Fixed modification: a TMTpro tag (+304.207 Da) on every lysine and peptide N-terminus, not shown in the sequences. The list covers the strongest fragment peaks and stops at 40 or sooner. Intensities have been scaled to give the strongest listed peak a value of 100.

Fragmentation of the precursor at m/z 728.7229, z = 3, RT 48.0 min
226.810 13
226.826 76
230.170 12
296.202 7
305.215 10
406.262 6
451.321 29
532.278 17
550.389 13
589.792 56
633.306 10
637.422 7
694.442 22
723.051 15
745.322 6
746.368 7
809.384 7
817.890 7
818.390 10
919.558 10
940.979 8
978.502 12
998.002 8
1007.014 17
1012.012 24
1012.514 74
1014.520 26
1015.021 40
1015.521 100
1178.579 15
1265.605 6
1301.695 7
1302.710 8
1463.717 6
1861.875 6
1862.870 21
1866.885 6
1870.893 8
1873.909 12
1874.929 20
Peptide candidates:
* TWAREDDSPQGSVK (prob. 99%)
Mods: only the fixed ones
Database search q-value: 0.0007
Precursor neutral mass: 2183.147 Da
Residues whose order the peaks leave open: W2-D6, P9-Q10
Interpreted peaks: [(305.215, "cleaved tag"), (406.262, "b1"), (451.321, "y1"), (532.278, "b6^2+"), (550.389, "y2"), (589.792, "b7^2+"), (633.306, "b8^2+"), (637.422, "y3"), (694.442, "y4"), (723.051, "p-NH3^3+"), (809.384, "b12-NH3^2+"), (817.890, "b12^2+"), (818.390, "b12^2+ M+1"), (919.558, "y6"), (1178.579, "b7"), (1265.605, "b8")]

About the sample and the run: Peptides were produced with trypsin as the protease. Note that the instrument was Orbitrap Fusion Lumos.